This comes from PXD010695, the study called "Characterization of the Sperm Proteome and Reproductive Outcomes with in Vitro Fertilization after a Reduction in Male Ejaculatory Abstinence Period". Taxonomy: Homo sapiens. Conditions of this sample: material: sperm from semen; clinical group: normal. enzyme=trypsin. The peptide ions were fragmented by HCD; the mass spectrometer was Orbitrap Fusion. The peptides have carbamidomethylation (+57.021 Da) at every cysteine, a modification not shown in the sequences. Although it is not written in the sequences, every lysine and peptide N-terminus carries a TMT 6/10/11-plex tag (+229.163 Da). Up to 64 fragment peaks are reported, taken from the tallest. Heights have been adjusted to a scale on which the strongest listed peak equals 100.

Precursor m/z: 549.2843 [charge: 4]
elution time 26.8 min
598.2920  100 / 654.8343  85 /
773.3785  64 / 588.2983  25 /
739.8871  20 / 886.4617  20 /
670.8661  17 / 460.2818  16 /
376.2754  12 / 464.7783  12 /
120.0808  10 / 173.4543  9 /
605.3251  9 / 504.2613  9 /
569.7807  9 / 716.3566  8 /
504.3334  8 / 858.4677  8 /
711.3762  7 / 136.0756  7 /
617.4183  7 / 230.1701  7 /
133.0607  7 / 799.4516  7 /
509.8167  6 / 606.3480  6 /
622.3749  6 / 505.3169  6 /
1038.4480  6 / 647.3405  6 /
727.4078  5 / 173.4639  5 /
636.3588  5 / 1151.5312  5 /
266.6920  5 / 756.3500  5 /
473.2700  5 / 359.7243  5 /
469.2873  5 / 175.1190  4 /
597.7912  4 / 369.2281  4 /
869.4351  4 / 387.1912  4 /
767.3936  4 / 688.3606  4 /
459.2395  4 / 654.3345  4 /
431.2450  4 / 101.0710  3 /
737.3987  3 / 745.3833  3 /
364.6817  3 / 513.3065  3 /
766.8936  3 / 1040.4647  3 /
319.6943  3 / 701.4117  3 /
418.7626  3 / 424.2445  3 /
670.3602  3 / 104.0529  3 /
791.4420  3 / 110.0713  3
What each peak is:
ion	m/z
y1 +R	175.1190
y2^2+ +K	266.6920
y4^2+ +GE	359.7243
y5^2+ +E	424.2445
y6^2+ +C	504.2613
y7^2+ +M	569.7807
y8^2+ +G	598.2920
y9^2+ +L	654.8343
y10^2+ +L	711.3762
y11^2+ +G	739.8871
b2 +GW	473.2700
b3 +D	588.2983
b4 +Q	716.3566
b5 +G	773.3785
b6 +L	886.4617
y4-NH3	701.4117
b5-NH3	756.3500
b6-NH3	869.4351
a4	688.3606
a5	745.3833
a6	858.4677
Imm-Q	101.0710
Imm-M	104.0529
whole tag	230.1701
What it could be:
1. GWDQGLLGMCEGEKR (99%)
Chemical formula: C88[13C]8H154N24[15N]2O28S2; Calculated monoisotopic mass: 2193.1076 Da; Intensity explained: 63%; Backbone bonds with an ion: 12 of 14; Protein: Peptidyl-prolyl cis-trans isomerase FKBP2 (FKBP2, P26885); Precursor neutral mass: 2193.108 Da; Stretches of unproven order: G1-W2, G12-E13